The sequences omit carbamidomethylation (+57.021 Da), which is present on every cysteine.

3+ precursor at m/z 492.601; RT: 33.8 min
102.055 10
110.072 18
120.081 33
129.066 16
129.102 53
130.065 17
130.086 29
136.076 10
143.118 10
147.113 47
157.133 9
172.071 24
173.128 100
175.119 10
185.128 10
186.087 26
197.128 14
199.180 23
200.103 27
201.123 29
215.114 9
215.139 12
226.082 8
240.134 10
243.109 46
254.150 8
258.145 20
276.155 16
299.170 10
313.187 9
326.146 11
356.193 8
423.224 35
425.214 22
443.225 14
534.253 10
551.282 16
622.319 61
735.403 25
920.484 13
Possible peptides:
1) TVNGAIGQIAQFEK (99%)
Formula: C65H106N18O21
Monoisotopic mass: 1474.7780 Da
Matched intensity: 82%
Backbone bonds with an ion: 9 of 13
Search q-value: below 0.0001
Protein match: Protein HflK (hflK, B6EMQ5)
Neutral mass: 1474.781 Da
Residues whose order the peaks leave open: T1-V2, N3-A5, G7-Q8
Ions assigned: [(173.128, "a2"), (622.319, "y5"), (129.102, "y1-H2O"), (147.113, "y1"), (243.109, "int(NGA)"), (423.224, "y3"), (120.081, "imm F"), (201.123, "b2"), (130.086, "y1-NH3"), (200.103, "int(AQ)"), (186.087, "int(GQ)"), (735.403, "y6"), (172.071, "int(NG)"), (425.214, "b5-H2O"), (258.145, "y2-H2O"), (551.282, "y4"), (276.155, "y2"), (129.066, "int(GA)"), (443.225, "b5"), (920.484, "y8"), (185.128, "int(AI)"), (102.055, "imm E"), (534.253, "y4-NH3"), (299.170, "int(IGQ)"), (313.187, "int(QIA)"), (157.133, "int(AI-CO)"), (356.193, "int(NGAI)")]

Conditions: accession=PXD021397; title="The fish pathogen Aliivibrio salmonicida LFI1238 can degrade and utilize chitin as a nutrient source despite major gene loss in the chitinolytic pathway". Species sampled: Aliivibrio salmonicida LFI1238. Sample details: strain: LFI1238; medium: minimal medium with 1% beta-chitin as sole carbon source; time: mid-exponential phase. Digestion of the proteins employed trypsin. Acquisition: HCD on Q Exactive.